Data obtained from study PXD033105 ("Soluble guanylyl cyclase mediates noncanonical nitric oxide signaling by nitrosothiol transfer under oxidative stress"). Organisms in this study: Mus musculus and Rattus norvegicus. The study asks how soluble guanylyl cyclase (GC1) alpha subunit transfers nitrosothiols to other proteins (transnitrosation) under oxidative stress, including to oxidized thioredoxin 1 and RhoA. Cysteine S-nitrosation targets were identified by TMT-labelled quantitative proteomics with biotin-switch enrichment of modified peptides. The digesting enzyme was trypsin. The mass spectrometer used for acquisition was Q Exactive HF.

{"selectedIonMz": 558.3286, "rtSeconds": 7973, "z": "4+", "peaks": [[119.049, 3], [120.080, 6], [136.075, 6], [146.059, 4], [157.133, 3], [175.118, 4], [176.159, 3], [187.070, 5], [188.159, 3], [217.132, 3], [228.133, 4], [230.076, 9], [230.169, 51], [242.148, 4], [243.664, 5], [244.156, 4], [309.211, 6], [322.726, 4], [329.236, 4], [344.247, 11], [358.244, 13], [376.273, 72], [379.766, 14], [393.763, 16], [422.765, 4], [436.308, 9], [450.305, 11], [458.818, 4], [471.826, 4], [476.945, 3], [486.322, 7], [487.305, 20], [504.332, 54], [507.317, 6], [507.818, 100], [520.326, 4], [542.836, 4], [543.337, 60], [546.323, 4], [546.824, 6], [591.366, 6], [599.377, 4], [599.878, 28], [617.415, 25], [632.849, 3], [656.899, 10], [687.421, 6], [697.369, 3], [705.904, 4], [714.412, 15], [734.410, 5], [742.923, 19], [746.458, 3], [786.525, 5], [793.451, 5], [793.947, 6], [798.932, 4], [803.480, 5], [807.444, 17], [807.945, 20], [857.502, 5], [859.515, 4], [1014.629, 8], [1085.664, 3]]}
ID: [TMT6plex]-K[TMT6plex]GAAIDALNDGELQK[TMT6plex] (confidence 0.99)
Modifications: a TMT 6/10/11-plex tag on the N-terminus, a TMT 6/10/11-plex tag on K1 and a TMT 6/10/11-plex tag on K15
Precursor error: -3.8 ppm
Intensity explained: 80%
Backbone bonds with an ion: 13 of 14
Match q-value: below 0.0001
Order not shown by the fragments: K1-G2
Identified fragments:
507.818,b6++
376.273,y1+
543.337,b7++
504.332,y2+
230.169,intact tag
599.878,b8++
617.415,y3+
807.945,b12++ iso1
487.305,y2-NH3+
742.923,b11++
807.444,b12++
393.763,b4++
714.412,b10++
358.244,b3++
450.305,b5++
656.899,b9++
230.076,int ND
1014.629,b6+
486.322,y2-H2O+
591.366,b8-NH3++
309.211,y3++
187.070,int DA
786.525,b4+
734.410,b11-NH3++
803.480,y5+
798.932,b12-NH3++
244.156,y2-NH3++
242.148,int LQ
322.726,b2++
705.904,b10-NH3++
228.133,int LN
1085.664,b7+
746.458,y4+